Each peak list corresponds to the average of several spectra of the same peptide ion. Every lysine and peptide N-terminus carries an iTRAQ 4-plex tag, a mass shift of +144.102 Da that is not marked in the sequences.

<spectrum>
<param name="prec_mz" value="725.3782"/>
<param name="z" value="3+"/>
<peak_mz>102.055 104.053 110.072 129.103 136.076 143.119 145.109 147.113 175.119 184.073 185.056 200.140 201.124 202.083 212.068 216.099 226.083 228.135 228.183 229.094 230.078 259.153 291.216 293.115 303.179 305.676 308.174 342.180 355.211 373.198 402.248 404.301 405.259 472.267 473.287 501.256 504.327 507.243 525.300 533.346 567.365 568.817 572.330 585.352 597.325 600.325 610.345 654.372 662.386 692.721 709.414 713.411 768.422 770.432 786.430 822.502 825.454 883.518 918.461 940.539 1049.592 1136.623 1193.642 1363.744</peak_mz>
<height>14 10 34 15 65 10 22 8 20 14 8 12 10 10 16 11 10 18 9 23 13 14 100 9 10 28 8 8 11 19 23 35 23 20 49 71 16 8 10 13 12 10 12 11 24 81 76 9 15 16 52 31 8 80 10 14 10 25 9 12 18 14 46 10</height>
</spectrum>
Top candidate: NNQVLGIGSGS(ph)TIVHAVQR (55%); else NNQVLGIGSGST(ph)IVHAVQR (45%)
Localization is not certain.
Assignments (top candidate): y1 at 175.12, y2 at 303.18, y3 at 402.25, y4 at 473.29, y5 at 610.35, y5++ at 305.68, y6 at 709.41, y6++ at 355.21, y7 at 822.50, b1 at 259.15, b2 at 373.20, b3 at 501.26, b4 at 600.33, b5 at 713.41, b6 at 770.43, b7 at 883.52, b8 at 940.54, y10-H3PO4 at 1049.59, y10-H3PO4++ at 525.30, y11-H3PO4 at 1136.62, y11-H3PO4++ at 568.82, y12-H3PO4 at 1193.64, y12-H3PO4++ at 597.33, y14-H3PO4 at 1363.74, a4 at 572.33, precursor-H3PO4+++ at 692.72, GSG-H2O internal at 184.07, QV-CO internal at 200.14, GSG internal at 202.08, QV internal at 228.14, VHA internal at 308.17, NQV internal at 342.18, imm. H at 110.07, intact tag at 145.11

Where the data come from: The material is from Plasmodium falciparum. These are HCD spectra.